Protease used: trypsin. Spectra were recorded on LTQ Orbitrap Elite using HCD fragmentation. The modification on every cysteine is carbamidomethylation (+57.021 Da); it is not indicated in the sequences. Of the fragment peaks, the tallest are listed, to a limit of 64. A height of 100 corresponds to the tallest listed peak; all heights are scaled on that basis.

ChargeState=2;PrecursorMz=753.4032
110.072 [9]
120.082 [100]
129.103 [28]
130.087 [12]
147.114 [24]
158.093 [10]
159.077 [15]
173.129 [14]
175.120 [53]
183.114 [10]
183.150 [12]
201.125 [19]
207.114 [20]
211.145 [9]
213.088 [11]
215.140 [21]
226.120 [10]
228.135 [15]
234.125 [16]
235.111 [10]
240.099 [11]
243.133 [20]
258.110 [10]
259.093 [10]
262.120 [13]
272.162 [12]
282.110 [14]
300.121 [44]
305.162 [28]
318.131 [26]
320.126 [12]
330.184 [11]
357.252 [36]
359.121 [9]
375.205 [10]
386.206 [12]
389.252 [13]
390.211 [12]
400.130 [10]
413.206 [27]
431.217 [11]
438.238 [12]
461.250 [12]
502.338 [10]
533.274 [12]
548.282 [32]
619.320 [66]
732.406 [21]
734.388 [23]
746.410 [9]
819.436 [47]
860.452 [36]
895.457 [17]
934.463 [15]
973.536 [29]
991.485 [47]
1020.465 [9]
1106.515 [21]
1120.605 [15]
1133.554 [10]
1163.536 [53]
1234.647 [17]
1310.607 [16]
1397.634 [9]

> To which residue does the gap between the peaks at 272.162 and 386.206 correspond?
Gap 114.044: asparagine (N), residue mass 114.043.

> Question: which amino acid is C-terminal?
K, lysine.

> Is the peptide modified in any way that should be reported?
Nope.

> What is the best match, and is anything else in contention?
TGINFINEDLNKK
Estimated confidence: 0.99

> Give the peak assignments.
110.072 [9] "unknown"
120.082 [100] "F immonium"
129.103 [28] "y1-H2O"
130.087 [12] "y1-NH3"
147.114 [24] "y1"
158.093 [10] "unknown"
159.077 [15] "b2"
173.129 [14] "unknown"
175.120 [53] "unknown"
183.114 [10] "unknown"
183.150 [12] "unknown"
201.125 [19] "unknown"
207.114 [20] "unknown"
211.145 [9] "unknown"
213.088 [11] "unknown"
215.140 [21] "unknown"
226.120 [10] "unknown"
228.135 [15] "unknown"
234.125 [16] "unknown"
235.111 [10] "unknown"
240.099 [11] "unknown"
243.133 [20] "unknown"
258.110 [10] "unknown"
259.093 [10] "unknown"
262.120 [13] "unknown"
272.162 [12] "b3"
282.110 [14] "unknown"
300.121 [44] "unknown"
305.162 [28] "unknown"
318.131 [26] "unknown"
320.126 [12] "unknown"
330.184 [11] "unknown"
357.252 [36] "unknown"
359.121 [9] "internal NED"
375.205 [10] "internal INF"
386.206 [12] "b4"
389.252 [13] "y3"
390.211 [12] "unknown"
400.130 [10] "unknown"
413.206 [27] "unknown"
431.217 [11] "unknown"
438.238 [12] "unknown"
461.250 [12] "unknown"
502.338 [10] "y4"
533.274 [12] "b5"
548.282 [32] "unknown"
619.320 [66] "unknown"
732.406 [21] "unknown"
734.388 [23] "unknown"
746.410 [9] "y6"
819.436 [47] "unknown"
860.452 [36] "y7"
895.457 [17] "unknown"
934.463 [15] "unknown"
973.536 [29] "y8"
991.485 [47] "unknown"
1020.465 [9] "unknown"
1106.515 [21] "unknown"
1120.605 [15] "y9"
1133.554 [10] "unknown"
1163.536 [53] "unknown"
1234.647 [17] "y10"
1310.607 [16] "unknown"
1397.634 [9] "unknown"

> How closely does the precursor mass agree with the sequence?
By calculation the m/z is 753.4016, which means an error of +2.2 ppm.